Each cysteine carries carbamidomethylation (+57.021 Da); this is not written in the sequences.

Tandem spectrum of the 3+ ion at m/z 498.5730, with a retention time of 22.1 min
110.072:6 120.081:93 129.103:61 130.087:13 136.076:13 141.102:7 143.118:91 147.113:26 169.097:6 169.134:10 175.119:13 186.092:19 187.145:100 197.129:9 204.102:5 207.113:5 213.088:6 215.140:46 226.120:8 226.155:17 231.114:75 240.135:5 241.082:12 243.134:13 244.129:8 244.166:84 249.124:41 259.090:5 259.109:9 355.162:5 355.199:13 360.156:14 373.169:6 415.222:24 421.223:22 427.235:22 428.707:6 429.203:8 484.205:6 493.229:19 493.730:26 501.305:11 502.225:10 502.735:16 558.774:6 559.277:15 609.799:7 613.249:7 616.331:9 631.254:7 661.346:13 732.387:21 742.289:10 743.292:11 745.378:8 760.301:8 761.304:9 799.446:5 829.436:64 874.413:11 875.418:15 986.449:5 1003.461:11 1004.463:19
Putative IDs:
1. EFTLEEEDKEPK | confident
Formula: C65H100N14O26
Calculated mass: 1492.6933 Da
Precursor error: +2.6 ppm
Explained intensity: 36%
Cleavages seen: 8 of 11
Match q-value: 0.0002
Protein match: Troponin I (TpnI, A0A7D5FHQ2)
Location: 176-187
Residues whose order the peaks leave open: E1-T3, K9-E10
Ions assigned: F immonium (120.081), y2 (244.166), y1-H2O (129.103), a2 (249.124), y1 (147.113), y8-H2O++ (493.229), y2-H2O (226.155), b3-H2O (360.156), y3-H2O (355.199), y1-NH3 (130.087), y7 (874.413), y4 (501.305), y8 (1003.461), y5 (616.331), b2-H2O (259.109), y6 (745.378), y7-NH3++ (429.203), y9++ (558.774), y7-H2O++ (428.707)

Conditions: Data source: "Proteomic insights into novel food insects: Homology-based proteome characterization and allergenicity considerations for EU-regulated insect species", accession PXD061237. Conditions of this sample: material: dried whole insect powder. The protease used was trypsin. Run on Q Exactive HF.